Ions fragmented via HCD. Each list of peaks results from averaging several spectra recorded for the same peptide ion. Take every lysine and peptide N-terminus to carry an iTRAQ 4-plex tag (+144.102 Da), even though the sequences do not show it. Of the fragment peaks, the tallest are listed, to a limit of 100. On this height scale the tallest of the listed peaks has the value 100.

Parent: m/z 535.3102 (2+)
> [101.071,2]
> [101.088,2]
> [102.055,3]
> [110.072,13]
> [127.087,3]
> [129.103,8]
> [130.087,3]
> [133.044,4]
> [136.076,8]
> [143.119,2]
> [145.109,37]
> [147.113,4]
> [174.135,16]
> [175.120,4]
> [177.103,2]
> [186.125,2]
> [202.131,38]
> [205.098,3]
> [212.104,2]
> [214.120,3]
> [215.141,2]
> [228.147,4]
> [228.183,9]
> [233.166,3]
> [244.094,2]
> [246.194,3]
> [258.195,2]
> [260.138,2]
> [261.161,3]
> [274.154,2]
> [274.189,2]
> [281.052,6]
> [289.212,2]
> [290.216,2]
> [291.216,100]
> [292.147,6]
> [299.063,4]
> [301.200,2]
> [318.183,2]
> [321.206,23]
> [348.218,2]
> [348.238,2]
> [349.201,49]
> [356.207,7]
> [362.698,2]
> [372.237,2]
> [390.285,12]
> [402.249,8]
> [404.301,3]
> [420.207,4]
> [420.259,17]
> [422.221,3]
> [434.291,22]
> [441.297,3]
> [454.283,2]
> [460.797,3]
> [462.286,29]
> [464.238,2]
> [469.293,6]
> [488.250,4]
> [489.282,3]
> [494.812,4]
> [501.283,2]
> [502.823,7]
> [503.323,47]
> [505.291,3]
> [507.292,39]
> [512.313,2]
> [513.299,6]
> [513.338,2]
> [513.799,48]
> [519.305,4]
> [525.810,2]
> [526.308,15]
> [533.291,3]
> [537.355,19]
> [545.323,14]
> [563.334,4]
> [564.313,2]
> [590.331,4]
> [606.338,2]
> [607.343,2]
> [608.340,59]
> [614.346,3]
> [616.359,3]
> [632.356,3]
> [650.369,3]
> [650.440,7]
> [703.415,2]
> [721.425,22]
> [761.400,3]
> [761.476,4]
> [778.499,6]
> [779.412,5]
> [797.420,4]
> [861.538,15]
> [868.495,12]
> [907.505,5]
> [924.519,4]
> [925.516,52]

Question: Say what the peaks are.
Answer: imm(E) = 102.055, cleaved tag = 145.109, a1+ = 174.135, b1+ = 202.131, internal-LT = 215.141, internal-FL-CO = 233.166, internal-FL = 261.161, y1-NH3+ = 274.189, y1+ = 291.216, a2+ = 321.206, b2+ = 349.201, y2-H2O+ = 402.249, y2+ = 420.259, a3+ = 434.291, b3+ = 462.286, y3-H2O+ = 489.282, y3+ = 507.292, parent-H2O++ = 526.308, b4-H2O+ = 545.323, b4+ = 563.334, y4-H2O+ = 590.331, y4+ = 608.340, b5-H2O+ = 632.356, b5+ = 650.369, y5-H2O+ = 703.415, y5+ = 721.425, b6-H2O+ = 761.400, b6+ = 779.412, y6+ = 868.495

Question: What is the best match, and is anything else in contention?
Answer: GFLTSEK, 99%